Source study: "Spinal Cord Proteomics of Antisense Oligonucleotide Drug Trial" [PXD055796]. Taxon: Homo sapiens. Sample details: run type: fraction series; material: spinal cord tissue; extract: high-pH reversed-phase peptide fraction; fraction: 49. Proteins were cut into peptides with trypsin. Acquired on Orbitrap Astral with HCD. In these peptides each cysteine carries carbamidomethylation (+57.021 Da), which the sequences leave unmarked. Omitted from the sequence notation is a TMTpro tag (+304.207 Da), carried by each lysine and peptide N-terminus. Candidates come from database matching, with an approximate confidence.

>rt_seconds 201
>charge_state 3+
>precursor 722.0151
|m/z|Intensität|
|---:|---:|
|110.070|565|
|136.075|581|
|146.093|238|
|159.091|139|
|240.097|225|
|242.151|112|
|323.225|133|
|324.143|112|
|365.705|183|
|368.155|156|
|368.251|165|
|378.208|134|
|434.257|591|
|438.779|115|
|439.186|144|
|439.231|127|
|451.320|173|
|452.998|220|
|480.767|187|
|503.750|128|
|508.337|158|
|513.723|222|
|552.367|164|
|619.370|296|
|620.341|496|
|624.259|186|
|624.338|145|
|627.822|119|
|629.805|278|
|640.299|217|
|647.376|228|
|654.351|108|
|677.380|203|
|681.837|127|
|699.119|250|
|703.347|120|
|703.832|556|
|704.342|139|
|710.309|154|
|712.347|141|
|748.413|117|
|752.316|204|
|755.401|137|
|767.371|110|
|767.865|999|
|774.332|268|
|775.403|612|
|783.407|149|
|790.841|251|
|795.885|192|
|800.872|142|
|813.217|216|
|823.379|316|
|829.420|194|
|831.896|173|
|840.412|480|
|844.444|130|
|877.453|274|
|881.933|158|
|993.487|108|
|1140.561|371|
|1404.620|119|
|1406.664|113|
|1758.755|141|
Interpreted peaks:
434.26 → b1
620.34 → b2
783.41 → b3
1140.56 → b6
1406.66 → b8
703.83 → b8^2
767.87 → b9^2
831.90 → b10^2
823.38 → b10-NH3^2
755.40 → a3
368.16 → THE internal
110.07 → imm H
136.08 → imm Y
159.09 → imm W
Hits: {"EWYQQTHEQQQQLN": 0.98}
Mods: only the fixed ones; Theoretical neutral mass: 2163.0306 Da; Mass error: -3.3 ppm; Backbone bonds with an ion: 7 of 13; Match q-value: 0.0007; From protein: Microtubule-associated protein 1A (MAP1A, P78559); Residues: 2766-2779; Neutral mass: 2163.023 Da